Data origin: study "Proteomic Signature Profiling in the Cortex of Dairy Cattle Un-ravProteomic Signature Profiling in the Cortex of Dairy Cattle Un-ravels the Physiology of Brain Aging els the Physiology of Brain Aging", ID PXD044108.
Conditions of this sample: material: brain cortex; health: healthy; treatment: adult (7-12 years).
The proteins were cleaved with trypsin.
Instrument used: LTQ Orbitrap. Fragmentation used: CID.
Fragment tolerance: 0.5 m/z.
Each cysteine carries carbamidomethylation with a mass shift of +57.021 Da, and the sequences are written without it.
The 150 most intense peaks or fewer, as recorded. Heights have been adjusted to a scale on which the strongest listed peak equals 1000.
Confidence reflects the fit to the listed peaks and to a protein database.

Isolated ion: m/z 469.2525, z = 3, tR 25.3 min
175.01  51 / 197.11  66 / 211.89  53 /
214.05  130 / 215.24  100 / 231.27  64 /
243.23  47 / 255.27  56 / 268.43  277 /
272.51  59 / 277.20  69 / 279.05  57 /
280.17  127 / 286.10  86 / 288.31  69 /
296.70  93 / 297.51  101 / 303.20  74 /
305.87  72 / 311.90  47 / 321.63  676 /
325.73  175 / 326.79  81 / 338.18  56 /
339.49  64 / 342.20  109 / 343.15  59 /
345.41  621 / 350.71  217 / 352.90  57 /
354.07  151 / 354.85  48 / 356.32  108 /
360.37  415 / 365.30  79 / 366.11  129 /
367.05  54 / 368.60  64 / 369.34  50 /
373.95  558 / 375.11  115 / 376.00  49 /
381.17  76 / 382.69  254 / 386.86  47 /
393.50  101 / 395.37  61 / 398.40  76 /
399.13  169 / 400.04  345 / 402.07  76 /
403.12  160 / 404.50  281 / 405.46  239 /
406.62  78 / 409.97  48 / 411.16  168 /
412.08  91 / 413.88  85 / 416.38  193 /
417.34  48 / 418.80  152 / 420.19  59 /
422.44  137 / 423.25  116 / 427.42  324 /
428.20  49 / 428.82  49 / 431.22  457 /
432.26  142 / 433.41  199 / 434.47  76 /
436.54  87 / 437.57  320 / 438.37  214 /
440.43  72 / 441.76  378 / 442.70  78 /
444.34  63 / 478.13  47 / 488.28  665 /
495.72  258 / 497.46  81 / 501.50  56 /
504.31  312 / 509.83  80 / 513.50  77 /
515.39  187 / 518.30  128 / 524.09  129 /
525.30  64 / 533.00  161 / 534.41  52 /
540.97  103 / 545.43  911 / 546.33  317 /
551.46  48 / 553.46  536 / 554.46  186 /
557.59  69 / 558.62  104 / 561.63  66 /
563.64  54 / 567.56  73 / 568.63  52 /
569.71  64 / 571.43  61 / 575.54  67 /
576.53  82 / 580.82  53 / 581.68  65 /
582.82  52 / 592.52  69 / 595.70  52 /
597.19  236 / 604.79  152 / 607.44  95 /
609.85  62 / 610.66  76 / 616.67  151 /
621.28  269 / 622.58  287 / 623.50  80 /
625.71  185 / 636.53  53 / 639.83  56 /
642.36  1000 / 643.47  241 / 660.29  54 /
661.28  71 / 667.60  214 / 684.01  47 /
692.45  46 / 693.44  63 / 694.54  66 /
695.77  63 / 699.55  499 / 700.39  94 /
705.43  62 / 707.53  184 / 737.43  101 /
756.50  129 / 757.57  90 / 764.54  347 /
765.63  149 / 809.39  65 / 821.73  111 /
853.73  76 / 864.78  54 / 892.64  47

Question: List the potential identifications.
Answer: GRKGPGPGGPGGAGGAR - near certain

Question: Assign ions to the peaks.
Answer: 303.20 is y3 | 321.63 is y8^2 | 360.37 is y4 | 373.95 is b9-H2O^2 | 427.42 is y11^2 | 431.22 is y5 | 432.26 is y5 isotope | 488.28 is y6 | 504.31 is y13^2 | 524.09 is b13^2 | 533.00 is y14^2 | 545.43 is y7 | 546.33 is y7 isotope | 553.46 is b6 | 554.46 is b6 isotope | 597.19 is y15^2 | 616.67 is b16^2 | 642.36 is y8 | 643.47 is y8 isotope | 699.55 is y9 | 700.39 is y9 isotope | 707.53 is b8 | 756.50 is y10 | 764.54 is b9 | 765.63 is b9 isotope

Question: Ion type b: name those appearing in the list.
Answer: b6, b8, b9, b13 and b16.

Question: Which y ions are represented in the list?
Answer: y3, y4, y5, y6, y7, y8, y9, y10, y11, y13, y14 and y15.

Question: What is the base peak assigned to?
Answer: m/z 642.36 = y8; the last 8 residues (PGGAGGAR), charge 1+.

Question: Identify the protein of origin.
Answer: Neurogranin (NRGN, P35722), residues 52 to 68.